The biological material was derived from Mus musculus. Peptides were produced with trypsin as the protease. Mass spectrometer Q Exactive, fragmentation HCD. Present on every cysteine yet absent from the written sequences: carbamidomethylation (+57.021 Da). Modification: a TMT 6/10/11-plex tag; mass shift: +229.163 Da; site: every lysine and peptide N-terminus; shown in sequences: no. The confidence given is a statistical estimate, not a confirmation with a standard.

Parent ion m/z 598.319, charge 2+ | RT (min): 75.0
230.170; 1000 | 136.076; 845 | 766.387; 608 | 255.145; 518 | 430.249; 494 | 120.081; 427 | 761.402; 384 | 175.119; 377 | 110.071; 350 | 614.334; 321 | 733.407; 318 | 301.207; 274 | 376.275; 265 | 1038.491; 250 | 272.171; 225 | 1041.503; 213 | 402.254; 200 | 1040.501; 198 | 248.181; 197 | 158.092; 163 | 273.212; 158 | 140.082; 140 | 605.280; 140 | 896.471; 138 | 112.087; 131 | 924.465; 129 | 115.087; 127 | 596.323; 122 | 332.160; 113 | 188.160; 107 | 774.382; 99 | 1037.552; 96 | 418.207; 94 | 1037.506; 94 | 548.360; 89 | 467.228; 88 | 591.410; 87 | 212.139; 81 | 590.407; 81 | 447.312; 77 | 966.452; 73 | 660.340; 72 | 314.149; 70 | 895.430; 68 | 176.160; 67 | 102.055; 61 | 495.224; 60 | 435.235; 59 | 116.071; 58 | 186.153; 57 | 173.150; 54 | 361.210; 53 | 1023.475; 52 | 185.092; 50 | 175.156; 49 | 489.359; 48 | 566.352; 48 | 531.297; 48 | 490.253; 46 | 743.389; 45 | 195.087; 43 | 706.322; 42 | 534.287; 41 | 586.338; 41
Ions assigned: y1 +R (175.119) | y2 +P (272.171) | y3 +Y (435.235) | y6 +PSF (766.387) | y7 +E (895.430) | b1 +A (301.207) | b2 +E (430.249) | b4 +PS (614.334) | b5 +F (761.402) | b6 +Y (924.465) | y1-NH3 (158.092) | y2-NH3 (255.145) | y3-NH3 (418.207) | b4-H2O (596.323) | b5-H2O (743.389) | a1 (273.212) | a2 (402.254) | a4 (586.338) | a5 (733.407) | a6 (896.471) | PS internal (185.092) | PSF-H2O internal (314.149) | PSF internal (332.160) | PSFY internal (495.224) | imm(E) (102.055) | imm(R-NH3) (112.087) | imm(F) (120.081) | imm(Y) (136.076) | whole tag (230.170)
Interpretation: AEPSFYPR (99%)
Monoisotopic mass: 1194.6236 Da; Matched intensity: 67%; Cleavages seen: 6 of 7; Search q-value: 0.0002; From protein: Nucleolar protein 11 (Nol11, Q8BJW5); Residues: 444-451; Protein's organism: Mus musculus; Order taken from the database: P3-S4